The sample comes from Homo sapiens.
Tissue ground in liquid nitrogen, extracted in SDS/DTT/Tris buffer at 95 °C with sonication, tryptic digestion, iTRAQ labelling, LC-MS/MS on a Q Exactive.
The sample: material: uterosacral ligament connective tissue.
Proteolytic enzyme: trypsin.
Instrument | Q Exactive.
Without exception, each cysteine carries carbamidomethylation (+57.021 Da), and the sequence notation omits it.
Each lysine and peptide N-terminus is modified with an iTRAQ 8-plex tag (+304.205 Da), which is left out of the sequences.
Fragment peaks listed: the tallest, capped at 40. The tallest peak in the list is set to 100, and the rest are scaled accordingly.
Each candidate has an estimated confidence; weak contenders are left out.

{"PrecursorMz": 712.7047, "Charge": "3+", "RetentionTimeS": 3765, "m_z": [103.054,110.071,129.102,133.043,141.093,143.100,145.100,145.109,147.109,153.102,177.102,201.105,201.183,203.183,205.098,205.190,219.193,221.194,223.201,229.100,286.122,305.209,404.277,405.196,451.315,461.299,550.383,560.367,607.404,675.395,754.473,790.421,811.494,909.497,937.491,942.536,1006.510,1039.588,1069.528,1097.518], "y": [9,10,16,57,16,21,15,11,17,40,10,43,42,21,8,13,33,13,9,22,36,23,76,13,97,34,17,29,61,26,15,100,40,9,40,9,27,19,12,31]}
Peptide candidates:
#1 VGVN(deam)DFCPMGFGVK	99%
Modified residues: deamidation on N4; Explained intensity: 71%; Cleavages seen: 13 of 13; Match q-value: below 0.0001; Source protein: Biglycan (BGN, P21810); Protein positions: 315-328; Protein's organism: Homo sapiens; Observed mass: 2135.092 Da; Order not shown by the fragments: none
Peak identities:
790.421,b5
451.315,y1
404.277,b1
607.404,y3
133.043,Imm-C(cam)
201.105,internal-PM-CO
811.494,y5
937.491,b6
286.122,internal-PMG
461.299,b2
1097.518,b7
560.367,b3
675.395,b4
305.209,whole tag
229.100,internal-PM
1039.588,y7
550.383,y2
754.473,y4
1069.528,a7
177.102,internal-GF-CO
942.536,y6
909.497,a6
205.098,internal-GF